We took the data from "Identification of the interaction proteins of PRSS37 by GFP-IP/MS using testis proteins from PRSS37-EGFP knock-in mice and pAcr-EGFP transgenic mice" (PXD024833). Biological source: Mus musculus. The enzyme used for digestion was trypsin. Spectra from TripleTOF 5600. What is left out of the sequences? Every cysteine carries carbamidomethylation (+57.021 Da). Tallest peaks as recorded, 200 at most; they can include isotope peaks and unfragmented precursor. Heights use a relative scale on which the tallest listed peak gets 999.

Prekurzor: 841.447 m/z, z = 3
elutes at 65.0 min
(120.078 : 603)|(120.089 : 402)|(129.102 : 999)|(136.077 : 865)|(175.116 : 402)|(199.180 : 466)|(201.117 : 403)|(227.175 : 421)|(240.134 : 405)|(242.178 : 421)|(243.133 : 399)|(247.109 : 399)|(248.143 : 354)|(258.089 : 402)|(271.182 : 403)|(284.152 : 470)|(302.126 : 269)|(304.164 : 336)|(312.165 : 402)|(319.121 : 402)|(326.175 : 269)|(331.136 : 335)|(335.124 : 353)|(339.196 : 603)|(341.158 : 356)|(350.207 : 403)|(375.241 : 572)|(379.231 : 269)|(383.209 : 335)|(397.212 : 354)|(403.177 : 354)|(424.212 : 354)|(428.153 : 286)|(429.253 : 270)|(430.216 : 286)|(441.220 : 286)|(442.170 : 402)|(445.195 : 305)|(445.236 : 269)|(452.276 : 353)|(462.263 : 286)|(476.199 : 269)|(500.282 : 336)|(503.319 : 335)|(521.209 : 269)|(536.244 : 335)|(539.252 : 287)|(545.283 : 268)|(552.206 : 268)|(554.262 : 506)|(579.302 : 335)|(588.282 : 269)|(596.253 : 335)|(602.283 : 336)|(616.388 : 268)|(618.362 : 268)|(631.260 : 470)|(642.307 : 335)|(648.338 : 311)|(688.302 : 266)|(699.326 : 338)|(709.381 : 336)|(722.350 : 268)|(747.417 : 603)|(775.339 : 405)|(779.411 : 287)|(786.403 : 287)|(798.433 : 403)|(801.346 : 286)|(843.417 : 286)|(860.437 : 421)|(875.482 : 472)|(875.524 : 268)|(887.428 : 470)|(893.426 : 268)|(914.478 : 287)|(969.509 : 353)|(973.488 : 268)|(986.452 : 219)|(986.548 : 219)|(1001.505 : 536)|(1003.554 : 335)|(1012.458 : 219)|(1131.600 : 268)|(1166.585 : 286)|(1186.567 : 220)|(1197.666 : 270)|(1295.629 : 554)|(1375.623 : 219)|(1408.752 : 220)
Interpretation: LILSSKDDEIIEYQQMLQSLR [firm, 99%]
Mods: none
Cleavages seen: 12 of 20
Protein: Centrosomal protein of 290 kDa (Cep290, Q6A078)
Neutral mass: 2521.319 Da
Peak identities:
136.077,imm Y
175.116,y1
199.180,a2
227.175,b2
271.182,y2-17
375.241,y3
379.231,b7(2+)
616.388,y5
648.338,y10(2+)
747.417,y6
875.482,y7
1001.505,b9
1003.554,y8
1166.585,y9
1295.629,y10
1408.752,y11